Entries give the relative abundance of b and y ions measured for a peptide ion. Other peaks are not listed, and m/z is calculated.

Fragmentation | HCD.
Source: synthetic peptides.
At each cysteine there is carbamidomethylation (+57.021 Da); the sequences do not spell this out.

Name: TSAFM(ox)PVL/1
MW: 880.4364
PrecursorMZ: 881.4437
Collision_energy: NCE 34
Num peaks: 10
189.087 60 b2+
231.170 100 y2+
260.124 450 b3+
328.223 999 y3+
407.193 699 b4+
475.258 370 y4+
554.228 340 b5+
622.327 10 y5+
651.281 30 b6+
750.349 50 b7+

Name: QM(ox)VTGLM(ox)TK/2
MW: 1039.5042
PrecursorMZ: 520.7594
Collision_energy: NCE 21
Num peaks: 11
147.113 67 y1+
248.160 133 y2+
276.101 166 b2+
375.170 67 b3+
383.212 100 y7++
395.196 266 y3+
456.730 67 y8++
508.280 100 y4+
565.301 899 y5+
666.349 999 y6+
765.417 566 y7+

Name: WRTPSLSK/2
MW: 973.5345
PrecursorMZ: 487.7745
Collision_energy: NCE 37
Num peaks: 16
147.113 759 y1+
234.145 849 y2+
271.148 20 b4++
314.664 80 b5++
343.188 240 b2+
347.229 70 y3+
414.722 40 b7++
434.261 40 y4+
444.235 200 b3+
531.314 50 y5+
541.288 20 b4+
628.320 999 b5+
632.361 70 y6+
741.404 529 b6+
788.462 40 y7+
828.436 240 b7+

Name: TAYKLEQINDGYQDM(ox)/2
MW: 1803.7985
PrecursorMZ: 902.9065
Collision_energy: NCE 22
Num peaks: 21
166.053 300 y1+
173.092 140 b2+
281.080 969 y2+
409.139 799 y3+
464.250 120 b4+
577.334 190 b5+
629.224 280 y5+
706.377 430 b6+
744.250 300 y6+
816.864 120 y13++
820.384 230 b14++
834.436 460 b7+
858.293 729 y7+
947.520 999 b8+
971.378 430 y8+
1061.563 300 b9+
1099.436 150 y9+
1176.589 260 b10+
1396.674 260 b12+
1524.733 190 b13+
1639.760 130 b14+

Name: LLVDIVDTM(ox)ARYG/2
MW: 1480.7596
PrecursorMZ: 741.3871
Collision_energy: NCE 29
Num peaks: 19
227.175 999 b2+
239.103 40 y2+
326.244 100 b3+
395.204 60 y3+
441.271 539 b4+
466.241 100 y4+
554.355 140 b5+
613.276 60 y5+
622.339 20 b11++
628.303 60 y11++
653.423 20 b6+
684.845 20 y12++
714.324 170 y6+
829.351 569 y7+
928.419 779 y8+
1041.503 200 y9+
1156.530 569 y10+
1255.599 370 y11+
1368.683 30 y12+

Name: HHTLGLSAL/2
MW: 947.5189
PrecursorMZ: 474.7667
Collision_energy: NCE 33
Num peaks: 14
132.102 999 y1+
203.139 594 y2+
273.643 135 b5++
275.125 823 b2+
290.171 81 y3+
330.185 149 b6++
373.701 351 b7++
376.173 216 b3+
409.219 230 b8++
489.257 230 b4+
546.278 904 b5+
659.362 513 b6+
746.394 310 b7+
817.432 189 b8+

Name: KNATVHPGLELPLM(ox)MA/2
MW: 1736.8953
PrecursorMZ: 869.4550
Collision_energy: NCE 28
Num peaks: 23
221.095 140 y2+
243.145 30 b2+
314.182 20 b3+
368.131 490 y3+
481.215 40 y4+
524.283 90 b10++
578.268 999 y5+
580.825 330 b11++
629.351 240 b12++
651.357 859 b6+
685.893 470 b13++
691.352 150 y6+
748.410 30 b7+
759.411 929 b14++
805.432 60 b8+
824.931 380 b15++
918.516 110 b9+
990.500 20 y9+
1047.558 230 b10+
1087.553 310 y10+
1160.642 829 b11+
1224.612 70 y11+
1370.779 140 b13+

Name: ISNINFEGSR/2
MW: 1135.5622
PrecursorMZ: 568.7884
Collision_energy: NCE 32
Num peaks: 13
175.119 40 y1+
201.123 160 b2+
262.151 20 y2+
315.166 250 b3+
319.172 200 y3+
411.709 10 y7++
428.250 40 b4+
448.215 190 y4+
595.283 310 y5+
709.326 999 y6+
822.410 290 y7+
936.453 430 y8+
1023.485 559 y9+

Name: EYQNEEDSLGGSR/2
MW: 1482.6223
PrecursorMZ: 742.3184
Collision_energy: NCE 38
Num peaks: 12
175.119 250 y1+
262.151 80 y2+
293.113 50 b2+
319.172 150 y3+
376.194 799 y4+
489.278 220 y5+
576.310 999 y6+
691.337 589 y7+
820.380 639 y8+
949.422 400 y9+
1063.465 569 y10+
1191.524 130 y11+

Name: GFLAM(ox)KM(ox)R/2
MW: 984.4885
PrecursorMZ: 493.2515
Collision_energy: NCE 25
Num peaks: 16
175.119 100 y1+
205.097 410 b2+
299.146 20 y4++
318.181 370 b3+
322.154 120 y2+
334.665 290 y5++
389.218 100 b4+
391.207 999 y6++
450.249 170 y3+
464.741 140 y7++
536.254 50 b5+
597.285 320 y4+
664.349 30 b6+
668.322 799 y5+
781.406 360 y6+
811.384 20 b7+

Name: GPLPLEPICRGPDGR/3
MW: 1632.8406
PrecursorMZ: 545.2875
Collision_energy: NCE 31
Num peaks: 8
155.081 260 b2+
232.140 130 y2+
268.166 50 b3+
514.259 160 y9++
578.780 120 y10++
635.322 110 y11++
683.848 999 y12++
740.390 100 y13++

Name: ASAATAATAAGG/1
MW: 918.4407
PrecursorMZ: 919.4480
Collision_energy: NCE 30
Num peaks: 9
204.098 161 y3+
301.151 446 b4+
402.198 446 b5+
447.220 232 y6+
473.235 999 b6+
544.273 785 b7+
645.320 339 b8+
716.357 250 b9+
787.394 268 b10+

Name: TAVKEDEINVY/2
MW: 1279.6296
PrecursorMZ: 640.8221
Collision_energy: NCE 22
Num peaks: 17
173.092 120 b2+
182.081 220 y1+
272.160 30 b3+
281.150 350 y2+
395.193 70 y3+
443.729 40 b8++
500.751 979 b9++
508.277 30 y4+
529.298 10 b5+
550.285 450 b10++
644.325 30 b6+
773.368 160 b7+
886.452 350 b8+
1000.495 999 b9+
1009.484 40 y8+
1099.563 170 b10+
1108.552 50 y9+